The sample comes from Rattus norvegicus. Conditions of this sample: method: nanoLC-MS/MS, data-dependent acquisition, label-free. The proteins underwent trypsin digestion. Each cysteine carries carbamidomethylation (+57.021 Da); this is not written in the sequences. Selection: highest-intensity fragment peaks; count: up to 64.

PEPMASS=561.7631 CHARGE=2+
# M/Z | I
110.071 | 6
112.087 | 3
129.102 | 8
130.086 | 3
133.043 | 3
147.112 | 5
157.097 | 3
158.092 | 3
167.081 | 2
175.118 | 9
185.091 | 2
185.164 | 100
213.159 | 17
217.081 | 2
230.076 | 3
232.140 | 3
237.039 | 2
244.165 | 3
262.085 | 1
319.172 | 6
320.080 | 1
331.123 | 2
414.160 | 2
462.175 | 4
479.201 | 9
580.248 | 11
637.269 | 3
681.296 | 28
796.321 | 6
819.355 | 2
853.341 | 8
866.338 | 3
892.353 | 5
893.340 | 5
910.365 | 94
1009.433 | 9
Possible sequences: {"LVGGDTTCSGR": "99%"}
Mods: only the fixed ones | Calculated mass: 1121.5135 Da | Mass error: -1.7 ppm | Cleavages seen: 10 of 10 | Residues whose order the peaks leave open: none
Peak assignments:
| m/z | ion |
|---|---|
| 175.118 | y1 |
| 232.140 | y2 |
| 319.172 | y3 |
| 479.201 | y4 |
| 580.248 | y5 |
| 681.296 | y6 |
| 796.321 | y7 |
| 853.341 | y8 |
| 910.365 | y9 |
| 1009.433 | y10 |
| 213.159 | b2 |
| 158.092 | y1-NH3 |
| 462.175 | y4-NH3 |
| 892.353 | y9-H2O |
| 893.340 | y9-NH3 |
| 185.164 | a2 |
| 129.102 | VG-CO internal |
| 157.097 | VG internal |
| 217.081 | DT internal |
| 230.076 | GGD internal |
| 262.085 | TC internal |
| 331.123 | GGDT internal |
| 112.087 | immonium R-NH3 |
| 133.043 | immonium C(cam) |